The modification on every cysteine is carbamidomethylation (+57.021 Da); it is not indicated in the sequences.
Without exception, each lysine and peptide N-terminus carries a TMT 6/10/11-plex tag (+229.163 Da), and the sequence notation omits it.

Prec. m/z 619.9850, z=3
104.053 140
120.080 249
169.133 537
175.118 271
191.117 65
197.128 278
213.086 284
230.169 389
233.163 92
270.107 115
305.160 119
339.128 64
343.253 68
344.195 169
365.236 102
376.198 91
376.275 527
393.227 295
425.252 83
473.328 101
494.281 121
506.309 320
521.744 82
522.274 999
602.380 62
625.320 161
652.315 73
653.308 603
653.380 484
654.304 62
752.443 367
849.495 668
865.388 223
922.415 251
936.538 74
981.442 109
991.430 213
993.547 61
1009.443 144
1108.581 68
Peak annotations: 175.118 = y(1), 506.309 = y(4), 653.380 = y(5), 752.443 = y(6), 849.495 = y(7), 425.252 = y(7)^2+, 936.538 = y(8), 993.547 = y(9), 1108.581 = y(10), 393.227 = b(1), 522.274 = b(2), 653.308 = b(3), 865.388 = b(5), 922.415 = b(6), 1009.443 = b(7), 305.160 = y(2)-NH3, 376.198 = y(3)-NH3, 991.430 = b(7)-H2O, 365.236 = a(1), 494.281 = a(2), 625.320 = a(3), 169.133 = internal PV-CO, 197.128 = internal PV, 213.086 = internal PN[Deamidated], 270.107 = internal PN[Deamidated]G, 344.195 = internal PVF, 104.053 = imm M, 120.080 = imm F, 230.169 = cleaved tag
Ranking:
1) YEMPN[Deamidated]GSPVFIAFR - 0.98
Chemical formula: C84[13C]4H129N18[15N]O23S
Error: -0.1 ppm
From protein: CD166 antigen (ALCAM, P42292)
Order not fixed by the main ion series: I11-F13

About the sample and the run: The material is from Gallus gallus. The peptides result from digestion with trypsin. For these measurements the instrument was Q Exactive Plus and fragmentation was done by HCD.